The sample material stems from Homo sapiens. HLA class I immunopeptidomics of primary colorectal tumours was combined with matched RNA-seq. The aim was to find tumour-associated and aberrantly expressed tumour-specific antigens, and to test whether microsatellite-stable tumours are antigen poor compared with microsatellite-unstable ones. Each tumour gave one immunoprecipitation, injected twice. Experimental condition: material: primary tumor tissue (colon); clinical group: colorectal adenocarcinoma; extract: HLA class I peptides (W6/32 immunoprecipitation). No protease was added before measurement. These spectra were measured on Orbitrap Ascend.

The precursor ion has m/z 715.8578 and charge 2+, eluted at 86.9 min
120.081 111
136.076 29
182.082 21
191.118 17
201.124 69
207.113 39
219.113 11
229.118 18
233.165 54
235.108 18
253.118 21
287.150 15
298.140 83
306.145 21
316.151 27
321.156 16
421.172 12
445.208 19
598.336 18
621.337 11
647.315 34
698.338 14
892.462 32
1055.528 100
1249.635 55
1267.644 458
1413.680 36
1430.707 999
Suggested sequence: FIDRDGEIFRY
Assignment confidence: highly likely
Other possibilities: -
Theoretical neutral mass: 1429.6990 Da
Explained intensity: 61%
Measured neutral mass: 1429.701 Da
Order not fixed by the main ion series: F1-D3, R4-D5, G6-E7, I8-R10
Fragment annotation:
120.081 111 F immonium
136.076 29 Y immonium
182.082 21 y1
191.118 17 n/a
201.124 69 n/a
207.113 39 n/a
219.113 11 n/a
229.118 18 n/a
233.165 54 a2
235.108 18 n/a
253.118 21 n/a
287.150 15 n/a
298.140 83 n/a
306.145 21 n/a
316.151 27 n/a
321.156 16 y2-NH3
421.172 12 n/a
445.208 19 n/a
598.336 18 y4
621.337 11 n/a
647.315 34 b5
698.338 14 n/a
892.462 32 n/a
1055.528 100 y8
1249.635 55 b10
1267.644 458 n/a
1413.680 36 n/a
1430.707 999 parent